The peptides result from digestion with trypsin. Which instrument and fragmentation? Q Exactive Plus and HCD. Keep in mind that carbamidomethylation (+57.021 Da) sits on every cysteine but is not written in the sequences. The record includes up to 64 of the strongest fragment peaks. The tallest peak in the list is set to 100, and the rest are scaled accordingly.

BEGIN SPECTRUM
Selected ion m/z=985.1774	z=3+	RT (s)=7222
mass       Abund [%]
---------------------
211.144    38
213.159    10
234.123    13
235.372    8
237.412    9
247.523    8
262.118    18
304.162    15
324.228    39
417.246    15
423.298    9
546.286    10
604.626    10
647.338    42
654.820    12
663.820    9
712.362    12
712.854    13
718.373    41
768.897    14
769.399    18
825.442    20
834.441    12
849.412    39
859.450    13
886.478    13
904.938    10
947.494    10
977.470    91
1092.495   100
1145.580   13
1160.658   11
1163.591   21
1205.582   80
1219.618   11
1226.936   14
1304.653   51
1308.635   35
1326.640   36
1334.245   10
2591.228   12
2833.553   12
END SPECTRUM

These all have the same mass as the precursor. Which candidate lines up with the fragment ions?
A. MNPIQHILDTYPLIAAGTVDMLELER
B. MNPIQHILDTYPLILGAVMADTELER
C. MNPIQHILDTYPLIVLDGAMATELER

Option C.

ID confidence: almost certain, 99%
Peak identities: 211.144 -> internal PI, 213.159 -> internal IV, 304.162 -> y2, 324.228 -> internal PLI, 417.246 -> y3, 423.298 -> internal PLIV, 546.286 -> y4, 647.338 -> y5, 654.820 -> b11-H2O²⁺, 663.820 -> b11²⁺, 712.362 -> b12²⁺, 718.373 -> y6, 768.897 -> b13²⁺, 769.399 -> b13²⁺ isotope, 825.442 -> b14²⁺, 834.441 -> b7, 849.412 -> y7, 977.470 -> y9, 1092.495 -> y10, 1145.580 -> b10-H2O, 1163.591 -> b10, 1205.582 -> y11, 1304.653 -> y12, 1308.635 -> b11-H2O, 1326.640 -> b11